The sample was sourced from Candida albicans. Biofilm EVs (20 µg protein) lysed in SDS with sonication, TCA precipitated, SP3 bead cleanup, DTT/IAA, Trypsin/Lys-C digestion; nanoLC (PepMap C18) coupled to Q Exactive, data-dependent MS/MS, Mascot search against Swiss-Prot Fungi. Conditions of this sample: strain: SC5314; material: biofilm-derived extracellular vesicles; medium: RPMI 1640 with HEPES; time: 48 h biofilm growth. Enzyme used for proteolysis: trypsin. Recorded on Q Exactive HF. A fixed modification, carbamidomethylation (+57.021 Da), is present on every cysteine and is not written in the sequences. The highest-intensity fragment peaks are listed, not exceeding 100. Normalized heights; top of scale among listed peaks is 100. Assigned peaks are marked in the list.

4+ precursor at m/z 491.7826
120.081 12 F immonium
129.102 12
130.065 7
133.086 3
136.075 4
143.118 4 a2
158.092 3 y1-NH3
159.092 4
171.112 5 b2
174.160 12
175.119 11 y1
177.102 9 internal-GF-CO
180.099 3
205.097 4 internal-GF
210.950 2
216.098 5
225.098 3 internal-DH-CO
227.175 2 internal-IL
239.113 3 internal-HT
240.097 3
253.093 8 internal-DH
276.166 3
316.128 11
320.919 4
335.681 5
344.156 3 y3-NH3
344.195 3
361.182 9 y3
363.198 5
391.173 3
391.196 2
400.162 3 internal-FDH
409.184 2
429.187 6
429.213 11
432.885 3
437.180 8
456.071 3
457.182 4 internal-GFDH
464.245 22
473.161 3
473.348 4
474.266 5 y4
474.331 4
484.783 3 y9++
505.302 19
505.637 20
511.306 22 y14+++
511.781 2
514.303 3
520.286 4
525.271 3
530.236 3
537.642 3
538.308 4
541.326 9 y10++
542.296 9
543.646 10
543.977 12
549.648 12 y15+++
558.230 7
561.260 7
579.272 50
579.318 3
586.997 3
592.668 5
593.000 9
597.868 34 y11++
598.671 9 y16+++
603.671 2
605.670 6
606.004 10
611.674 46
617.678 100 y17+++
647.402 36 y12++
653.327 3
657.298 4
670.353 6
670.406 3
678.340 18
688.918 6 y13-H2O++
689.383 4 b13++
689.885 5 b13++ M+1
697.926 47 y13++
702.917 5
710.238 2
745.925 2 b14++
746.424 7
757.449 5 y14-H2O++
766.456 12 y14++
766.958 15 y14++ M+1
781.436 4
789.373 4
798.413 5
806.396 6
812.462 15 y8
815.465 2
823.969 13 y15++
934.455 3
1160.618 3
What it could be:
#1 LGFDHTVILRPGALLGER	0.99
Elemental formula: C89H146N26O24
Explained intensity: 48%
Cleavages seen: 14 of 17
Organism: Candida albicans
Another precursor seems to contribute: WELLQQVDTSTR [z=3] - y2 276.17, b2 316.13, y3 363.20, b3 429.21, y4 464.25, b4 542.30, y5 579.27, b5 670.35, y6 678.34, b6 798.41, y7 806.40, y8 934.46, y10 1160.62